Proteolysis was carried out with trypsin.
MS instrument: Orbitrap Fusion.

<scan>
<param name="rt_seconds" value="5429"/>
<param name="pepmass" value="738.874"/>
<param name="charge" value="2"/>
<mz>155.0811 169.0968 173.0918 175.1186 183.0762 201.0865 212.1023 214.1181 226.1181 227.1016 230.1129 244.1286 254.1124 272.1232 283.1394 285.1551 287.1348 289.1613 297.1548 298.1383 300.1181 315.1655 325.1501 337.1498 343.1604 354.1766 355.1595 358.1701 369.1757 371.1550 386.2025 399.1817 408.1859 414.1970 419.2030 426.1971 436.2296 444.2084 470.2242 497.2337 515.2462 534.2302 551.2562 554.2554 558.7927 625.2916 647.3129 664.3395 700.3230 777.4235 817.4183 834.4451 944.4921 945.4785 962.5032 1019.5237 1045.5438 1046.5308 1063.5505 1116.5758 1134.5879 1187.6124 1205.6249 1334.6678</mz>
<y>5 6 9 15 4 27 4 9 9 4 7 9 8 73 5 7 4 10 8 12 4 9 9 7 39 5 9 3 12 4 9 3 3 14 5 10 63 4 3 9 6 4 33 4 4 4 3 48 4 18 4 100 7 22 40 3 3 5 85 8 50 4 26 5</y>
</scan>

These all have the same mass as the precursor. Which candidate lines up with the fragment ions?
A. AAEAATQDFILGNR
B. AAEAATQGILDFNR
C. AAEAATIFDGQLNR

(B)
Matched b and y ion counts: 12 for A, 17 for B and 11 for C.

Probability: 99%
Annotated peaks: [(175.1186, "y1"), (289.1613, "y2"), (436.2296, "y3"), (551.2562, "y4"), (664.3395, "y5"), (777.4235, "y6"), (834.4451, "y7"), (962.5032, "y8"), (1063.5505, "y9"), (1134.5879, "y10"), (1205.6249, "y11"), (1334.6678, "y12"), (272.1232, "b3"), (343.1604, "b4"), (414.1970, "b5"), (515.2462, "b6"), (700.3230, "b8"), (419.2030, "y3-17"), (534.2302, "y4-17"), (647.3129, "y5-17"), (817.4183, "y7-17"), (944.4921, "y8-18"), (945.4785, "y8-17"), (1045.5438, "y9-18"), (1046.5308, "y9-17"), (1116.5758, "y10-18"), (558.7927, "y10-18(2+)"), (1187.6124, "y11-18"), (254.1124, "b3-18"), (325.1501, "b4-18"), (497.2337, "b6-18"), (625.2916, "b7-18"), (244.1286, "a3"), (315.1655, "a4"), (386.2025, "a5"), (155.0811, "internal-AT-18"), (173.0918, "internal-AT"), (183.0762, "internal-AE-18"), (201.0865, "internal-AE"), (212.1023, "internal-TQ-18"), (230.1129, "internal-TQ"), (287.1348, "internal-TQG"), (358.1701, "internal-ATQG")]